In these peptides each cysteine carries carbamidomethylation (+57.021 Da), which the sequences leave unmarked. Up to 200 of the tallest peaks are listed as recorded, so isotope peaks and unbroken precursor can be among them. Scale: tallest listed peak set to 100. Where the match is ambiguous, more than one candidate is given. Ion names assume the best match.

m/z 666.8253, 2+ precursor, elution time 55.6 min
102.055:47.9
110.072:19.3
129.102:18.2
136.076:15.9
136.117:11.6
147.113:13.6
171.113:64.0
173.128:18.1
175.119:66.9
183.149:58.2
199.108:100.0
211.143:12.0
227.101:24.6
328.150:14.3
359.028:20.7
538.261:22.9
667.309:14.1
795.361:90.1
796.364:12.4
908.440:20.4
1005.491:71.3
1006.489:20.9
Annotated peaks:
199.108: b2
795.361: y7
1005.491: y9
175.119: y1
171.113: a2
183.149: PI-28 internal
102.055: immonium E
227.101: PE internal
538.261: y4
1006.489: y9 M+1
908.440: y8
328.150: b3
796.364: y7 M+1
211.143: PI internal
Potential peptides:
#1 TPEPIGAETFDR (confident, 99%)
Calculated mass: 1331.6357 Da; Share of listed intensity explained: 83%; Bond coverage: 6 of 11; Measured neutral mass: 1331.636 Da; Residues the ladder does not order: T1-P2, G6-E8, T9-D11

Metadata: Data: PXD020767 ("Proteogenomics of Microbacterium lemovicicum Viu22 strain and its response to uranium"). Sample organism: Microbacterium sp. LEw-1055. The sample: strain: Viu22. Cleavage enzyme: trypsin. Instrument of acquisition: Q Exactive HF.